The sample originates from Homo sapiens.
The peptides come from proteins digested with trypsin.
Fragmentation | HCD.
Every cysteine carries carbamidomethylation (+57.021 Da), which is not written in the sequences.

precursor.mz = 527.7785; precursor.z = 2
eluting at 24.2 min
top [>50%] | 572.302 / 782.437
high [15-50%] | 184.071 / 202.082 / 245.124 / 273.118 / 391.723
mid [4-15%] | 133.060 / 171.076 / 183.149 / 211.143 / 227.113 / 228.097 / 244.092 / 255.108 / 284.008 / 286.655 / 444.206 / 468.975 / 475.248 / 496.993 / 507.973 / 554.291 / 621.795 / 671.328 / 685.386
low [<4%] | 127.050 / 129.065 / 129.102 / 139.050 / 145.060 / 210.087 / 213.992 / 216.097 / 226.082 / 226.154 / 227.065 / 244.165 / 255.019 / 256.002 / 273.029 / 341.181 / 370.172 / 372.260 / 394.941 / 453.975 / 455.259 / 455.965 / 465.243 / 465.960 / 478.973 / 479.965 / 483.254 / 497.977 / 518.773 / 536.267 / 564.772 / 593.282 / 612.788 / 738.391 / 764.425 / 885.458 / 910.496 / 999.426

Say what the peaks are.
127.050: b2-H2O; 129.065: internal-GA; 129.102: y1-H2O; 145.060: b2; 183.149: internal-PL-CO; 184.071: b3-H2O; 202.082: b3; 211.143: internal-PL; 216.097: internal-SGA; 245.124: a4; 255.108: b4-H2O; 273.118: b4; 286.655: y6++; 370.172: b5; 391.723: y8++; 455.259: a6; 465.243: b6-H2O; 475.248: y5; 483.254: b6; 518.773: p-H2O++; 554.291: y6-H2O; 572.302: y6; 685.386: y7; 764.425: y8-H2O; 782.437: y8; 910.496: y10

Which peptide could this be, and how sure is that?
GSGAPLPPSGSK
Est. probability: 0.99

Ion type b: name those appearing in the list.
b2, b3, b4, b5 and b6.

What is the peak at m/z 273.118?
m/z 273.118 corresponds to b4, i.e. the first 4 residues (GSGA), charge 1+.

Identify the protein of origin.
Vesicular inhibitory amino acid transporter (SLC32A1, Q9H598), residues 88 to 99.

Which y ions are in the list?
y5, y6, y7, y8 and y10.